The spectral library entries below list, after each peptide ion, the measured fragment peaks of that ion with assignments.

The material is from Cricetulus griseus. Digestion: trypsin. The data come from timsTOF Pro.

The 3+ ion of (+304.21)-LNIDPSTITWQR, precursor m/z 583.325
(120.082;11.2) (136.077;12.8) (158.088;6.1)
(159.093;53.0)(W immonium) (173.151;8.0) (187.142;16.1)
(215.139;5.2) (219.128;6.4) (231.139;14.0)
(253.245;75.1) (257.128;7.3) (257.258;94.0)
(258.153;2.9) (259.140;14.0) (259.264;76.8)
(260.138;2.8) (263.275;100.0) (265.286;63.8)
(281.187;7.0) (283.232;12.9) (286.147;5.7)(y2-NH3)
(287.164;6.7) (305.217;10.3) (313.192;9.4)
(333.155;19.5) (337.260;9.0) (339.114;12.5)
(349.192;12.0) (369.189;5.1) (417.177;4.9)
(417.305;2.8) (418.297;26.4)(b1) (423.198;3.1)
(451.318;5.8) (455.208;4.6) (479.185;3.7)
(489.256;8.5)(y3) (504.343;3.8)(a2) (532.339;55.3)(b2)
(561.334;2.9) (590.302;26.9)(y4) (604.363;3.6)
(617.435;5.8)(a3) (632.386;5.4) (645.429;13.3)(b3)
(671.717;4.4) (686.347;5.1)(int. PSTITW) (689.456;3.9)
(703.386;13.9)(y5) (747.470;2.9) (760.449;28.3)(b4)
(779.596;4.1) (804.439;15.7)(y6) (844.521;3.1)
(873.457;4.5)(y7-H2O) (891.463;30.7)(y7) (945.511;3.0)
(963.508;3.1) (964.037;3.1) (970.506;7.5)(y8-H2O)
(972.499;2.9) (988.523;15.2)(y8) (1070.640;3.0)
(1981.119;3.3)
Reliability: 0.99

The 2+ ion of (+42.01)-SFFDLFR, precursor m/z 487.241
(103.055;8.5) (120.082;100.0)(F immonium) (156.101;1.8)
(158.093;5.5)(y1-NH3) (172.077;1.6) (175.119;5.8)(y1)
(190.099;4.3) (201.123;6.5) (225.196;1.3)
(229.105;3.4) (231.086;1.5) (259.106;3.1)(b2-H2O)
(267.280;1.2) (281.196;1.5) (287.153;1.7)
(305.159;2.0)(y2-NH3) (321.174;1.8) (322.189;1.1)(y2)
(367.195;1.0) (433.199;1.4) (435.269;5.3)(y3)
(550.296;8.3)(y4) (697.367;6.5)(y5)
Reliability: 0.99

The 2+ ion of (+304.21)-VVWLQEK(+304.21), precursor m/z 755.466
(119.070;1.1) (144.081;2.5) (159.093;8.0)(W immonium)
(187.088;1.3) (230.173;2.4) (239.141;1.6)
(253.244;63.8) (255.250;75.7) (257.258;77.8)
(261.272;75.9) (263.156;1.7) (265.284;75.0)
(293.239;1.1) (297.188;1.5) (299.194;1.7)
(305.214;2.6)(whole tag) (339.203;1.4) (345.294;1.5)
(349.232;1.8) (357.332;1.0) (376.288;3.7)(a1)
(404.283;10.2)(b1) (443.321;1.2) (451.321;3.8)(y1)
(465.350;1.1) (503.351;10.7)(b2) (580.364;4.0)(y2)
(661.437;1.9)(a3) (689.429;7.9)(b3) (691.399;1.4)(y3-NH3)
(708.420;10.4)(y3) (757.445;2.0) (775.506;1.1)
(802.513;6.6)(b4) (821.504;8.8)(y4) (930.572;4.5)(b5)
(1007.589;8.1)(y5) (1059.620;2.7)(b6) (1106.656;5.8)(y6)
(1280.758;1.1) (1348.795;4.4) (1350.796;1.5)
(1352.804;4.3) (1354.810;7.7) (1492.902;3.2)
(1509.924;100.0)(prec)
Reliability: 0.99